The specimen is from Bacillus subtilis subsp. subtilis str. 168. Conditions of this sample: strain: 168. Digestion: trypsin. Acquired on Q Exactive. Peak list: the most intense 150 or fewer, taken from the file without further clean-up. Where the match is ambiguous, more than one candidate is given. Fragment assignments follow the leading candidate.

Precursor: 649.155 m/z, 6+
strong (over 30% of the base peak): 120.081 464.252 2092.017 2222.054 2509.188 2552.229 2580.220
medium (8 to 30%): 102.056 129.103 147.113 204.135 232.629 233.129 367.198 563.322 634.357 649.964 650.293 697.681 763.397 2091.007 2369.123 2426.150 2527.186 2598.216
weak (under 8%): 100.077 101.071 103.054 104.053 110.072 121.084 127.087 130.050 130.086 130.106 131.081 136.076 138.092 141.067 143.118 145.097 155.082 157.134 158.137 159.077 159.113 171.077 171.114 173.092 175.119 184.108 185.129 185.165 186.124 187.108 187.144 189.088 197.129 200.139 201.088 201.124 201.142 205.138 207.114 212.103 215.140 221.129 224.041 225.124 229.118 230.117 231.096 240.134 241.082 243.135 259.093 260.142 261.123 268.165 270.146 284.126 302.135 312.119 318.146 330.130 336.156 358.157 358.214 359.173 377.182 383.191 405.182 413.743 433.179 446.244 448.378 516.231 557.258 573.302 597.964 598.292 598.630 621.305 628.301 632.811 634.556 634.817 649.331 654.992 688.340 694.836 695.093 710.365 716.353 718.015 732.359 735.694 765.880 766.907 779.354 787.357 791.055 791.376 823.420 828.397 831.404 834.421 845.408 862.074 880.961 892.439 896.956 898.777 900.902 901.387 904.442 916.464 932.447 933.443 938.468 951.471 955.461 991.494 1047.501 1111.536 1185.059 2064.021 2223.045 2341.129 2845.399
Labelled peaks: 147.113 y(1) +K, 204.135 y(2) +G, 367.198 y(3) +Y, 464.252 y(4) +P, 232.629 y(4)++, 563.322 y(5) +V, 634.357 y(6) +A, 763.397 y(7) +E, 892.439 y(8) +E, 173.092 b(2) +AT, 302.135 b(3) +E, 433.179 b(4) +M, 597.964 b(15)+++, 2091.007 b(18) +LGE, 697.681 b(18)+++, 2222.054 b(19) +M, 1111.536 b(19)++, 2369.123 b(20) +F, 1185.059 b(20)++, 2426.150 b(21) +G, 2527.186 b(22) +T, 2598.216 b(23) +A, 904.442 b(24)+++ +I, 129.103 y(1)-H2O, 130.086 y(1)-NH3, 186.124 y(2)-H2O, 187.108 y(2)-NH3, 446.244 y(4)-H2O, 155.082 b(2)-H2O, 284.126 b(3)-H2O, 2509.188 b(22)-H2O, 2580.220 b(23)-H2O, 145.097 a(2), 405.182 a(4), 2341.129 a(20), 131.081 internal GT-CO, 141.067 internal GT-H2O, 143.118 internal LG-CO, 157.134 internal AI-CO, 159.077 internal GT, 171.077 internal TS-H2O, 171.114 internal LG, 184.108 internal PN-CO, 185.129 internal AI, 187.144 internal IT-CO, 189.088 internal TS, 197.129 internal VP, 201.088 internal EA, 201.124 internal VE-CO, 212.103 internal PN, 215.140 internal IT, 225.124 internal EL-H2O, 229.118 internal VE, 231.096 internal TE, 233.129 internal PY-CO, 241.082 internal EE-H2O, 243.135 internal EL, 259.093 internal EE, 260.142 internal MK, 261.123 internal PY, 268.165 internal AVP, 312.119 internal EEA-H2O, 318.146 internal PYG, 330.130 internal EEA, 358.214 internal PFL, 377.182 internal FGTA, 102.056 immonium E, 104.053 immonium M, 110.072 immonium H, 120.081 immonium F, 136.076 immonium Y, 121.084 immonium F isotope, 130.106 y(1)-H2O isotope, 158.137 internal AI-CO isotope, 205.138 y(2) isotope, 2223.045 b(19) isotope
Rank 1: ATEMKPFLMKPNHHELGEMFGTAITSVEEAVPYGK (99%)
Calculated monoisotopic mass: 3888.8889 Da; Intensity explained: 72%; Bond coverage: 19 of 34; From protein: 1-phosphofructokinase (fruK, O31714); Taxon: Bacillus subtilis; Observed mass: 3888.886 Da; Order taken from the database: A1-T2, K5-E15, L16-E18, T25-V27